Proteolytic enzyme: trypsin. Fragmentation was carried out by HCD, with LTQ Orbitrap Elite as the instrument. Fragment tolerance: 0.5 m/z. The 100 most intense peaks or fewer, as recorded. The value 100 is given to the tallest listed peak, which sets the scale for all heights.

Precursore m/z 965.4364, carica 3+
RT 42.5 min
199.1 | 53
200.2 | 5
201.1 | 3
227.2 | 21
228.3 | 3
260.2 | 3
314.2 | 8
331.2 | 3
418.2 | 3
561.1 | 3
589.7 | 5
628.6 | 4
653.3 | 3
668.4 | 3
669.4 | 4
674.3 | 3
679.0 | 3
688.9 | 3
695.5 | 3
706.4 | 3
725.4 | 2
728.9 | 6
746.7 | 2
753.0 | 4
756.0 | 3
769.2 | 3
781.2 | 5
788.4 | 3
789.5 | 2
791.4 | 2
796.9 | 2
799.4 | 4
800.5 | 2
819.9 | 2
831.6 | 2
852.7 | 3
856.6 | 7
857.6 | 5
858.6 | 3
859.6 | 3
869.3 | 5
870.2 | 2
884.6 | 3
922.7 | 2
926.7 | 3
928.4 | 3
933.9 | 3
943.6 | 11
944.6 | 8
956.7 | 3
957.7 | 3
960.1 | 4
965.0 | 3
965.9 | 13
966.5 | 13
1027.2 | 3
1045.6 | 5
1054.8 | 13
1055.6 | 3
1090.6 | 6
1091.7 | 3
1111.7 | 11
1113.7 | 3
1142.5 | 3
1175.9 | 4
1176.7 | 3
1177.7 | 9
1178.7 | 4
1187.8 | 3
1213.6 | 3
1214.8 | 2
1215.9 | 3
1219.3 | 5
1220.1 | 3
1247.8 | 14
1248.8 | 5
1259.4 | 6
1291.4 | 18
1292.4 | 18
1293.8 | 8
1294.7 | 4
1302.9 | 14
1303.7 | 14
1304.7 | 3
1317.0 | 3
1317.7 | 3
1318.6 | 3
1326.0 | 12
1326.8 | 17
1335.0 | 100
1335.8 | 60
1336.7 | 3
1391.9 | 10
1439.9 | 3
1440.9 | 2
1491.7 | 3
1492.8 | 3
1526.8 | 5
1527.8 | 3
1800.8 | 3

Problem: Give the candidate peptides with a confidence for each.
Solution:
1. IISSGSEIGNHSWAYDSM[Oxidation]SGMSYSAIK | 0.99

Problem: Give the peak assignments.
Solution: 199.1 is a(2), 227.2 is b(2), 260.2 is y(2), 331.2 is y(3), 668.4 is y(6), 674.3 is b(7), 799.4 is y(7), 800.5 is y(7) M+1, 856.6 is y(8), 857.6 is y(8) M+1, 943.6 is y(9), 944.6 is y(9) M+1, 1054.8 is y(19)(2+), 1090.6 is y(10), 1091.7 is y(10) M+1, 1177.7 is y(11), 1178.7 is y(11) M+1, 1219.3 is y(22)(2+), 1247.8 is y(23)(2+), 1291.4 is y(24)(2+), 1292.4 is y(12), 1326.0 is y(25)-H2O(2+) or y(25)-NH3(2+), 1335.0 is y(25)(2+), 1439.9 is b(14), 1440.9 is b(14) M+1, 1526.8 is y(14), 1527.8 is y(14) M+1

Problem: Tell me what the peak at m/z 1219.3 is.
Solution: The peak at m/z 1219.3 is y(22)(2+): the last 22 residues (SEIGNHSWAYDSMSGMSYSAIK), charge 2+.

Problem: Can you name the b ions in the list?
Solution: b2, b7 and b14.

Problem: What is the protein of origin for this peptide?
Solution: cellulase (Ccel_0286, B8I593, Ruminiclostridium cellulolyticum), residues 154 to 180.